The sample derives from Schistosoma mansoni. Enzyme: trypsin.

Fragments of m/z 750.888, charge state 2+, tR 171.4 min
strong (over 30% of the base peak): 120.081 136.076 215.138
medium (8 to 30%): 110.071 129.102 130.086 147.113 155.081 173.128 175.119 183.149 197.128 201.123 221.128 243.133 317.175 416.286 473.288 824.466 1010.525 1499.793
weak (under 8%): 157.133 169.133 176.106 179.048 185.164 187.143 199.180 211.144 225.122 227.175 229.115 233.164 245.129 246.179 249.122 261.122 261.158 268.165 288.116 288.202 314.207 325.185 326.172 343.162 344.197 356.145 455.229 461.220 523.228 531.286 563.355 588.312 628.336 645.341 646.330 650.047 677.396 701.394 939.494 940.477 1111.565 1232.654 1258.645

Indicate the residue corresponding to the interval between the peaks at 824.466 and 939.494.
The residue matching the gap of 115.028 is aspartate (D), residue mass 115.027.

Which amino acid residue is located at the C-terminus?
That is lysine (K).

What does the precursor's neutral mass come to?
Mass (neutral) 1499.761 Da, computed as (m/z − 1.00728) × 2.

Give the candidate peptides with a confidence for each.
ELFTADFNFGLVK (near certain)

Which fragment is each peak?
147.113  y1
246.179  y2
416.286  y4
563.355  y5
677.396  y6
824.466  y7
939.494  y8
1010.525  y9
1111.565  y10
1258.645  y11
243.133  b2
129.102  y1-H2O
130.086  y1-NH3
225.122  b2-H2O
215.138  a2
288.116  int TAD
120.081  imm(F)

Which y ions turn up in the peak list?
y1, y2, y4, y5, y6, y7, y8, y9, y10 and y11.